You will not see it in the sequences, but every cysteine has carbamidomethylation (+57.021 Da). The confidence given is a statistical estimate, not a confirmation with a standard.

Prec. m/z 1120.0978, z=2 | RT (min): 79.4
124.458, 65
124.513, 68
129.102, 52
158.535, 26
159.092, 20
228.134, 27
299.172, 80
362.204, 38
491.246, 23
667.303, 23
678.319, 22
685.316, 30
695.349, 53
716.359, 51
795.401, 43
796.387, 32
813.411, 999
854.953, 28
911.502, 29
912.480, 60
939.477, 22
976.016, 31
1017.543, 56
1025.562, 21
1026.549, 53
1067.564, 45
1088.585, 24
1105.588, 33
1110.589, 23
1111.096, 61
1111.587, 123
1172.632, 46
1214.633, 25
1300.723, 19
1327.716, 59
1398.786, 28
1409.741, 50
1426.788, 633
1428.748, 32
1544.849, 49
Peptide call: (pyro)-QIKNNNPFKFLVPPQESQK (99%)
Modified residues: cyclisation to pyroglutamate on the N-terminus; Molecular formula: C103H159N27O29; Precursor mass error: +0.6 ppm; Intensity explained: 79%; Bond coverage: 9 of 18; Neutral mass: 2238.181 Da; Order taken from the database: Q1-N6, P7-F8, P14-Q15, S17-K19
Ion assignments: y3+ (362.20), y4+ (491.25), y6+ (716.36), y7+ (813.41), y8+ (912.48), y9+ (1025.56), y10+ (1172.63), y11+ (1300.72), y13+ (1544.85), b6+ (695.35), b8+ (939.48), b9+ (1067.56), b10+ (1214.63), b11+ (1327.72), b12+ (1426.79), y1-H2O+ (129.10), y7-H2O+ (795.40), y7-NH3+ (796.39), b6-NH3+ (678.32), a12+ (1398.79), prec-H2O++ (1111.10), prec-NH3++ (1111.59), PPQESQ internal (667.30)

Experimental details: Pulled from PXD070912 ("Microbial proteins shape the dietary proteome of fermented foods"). Recorded for this sample: material: tempeh; extract: SDS lysate, S-Trap tryptic peptides. The digesting enzyme was trypsin. Mass spectrometer: Orbitrap Exploris 480. Fragmentation method: HCD.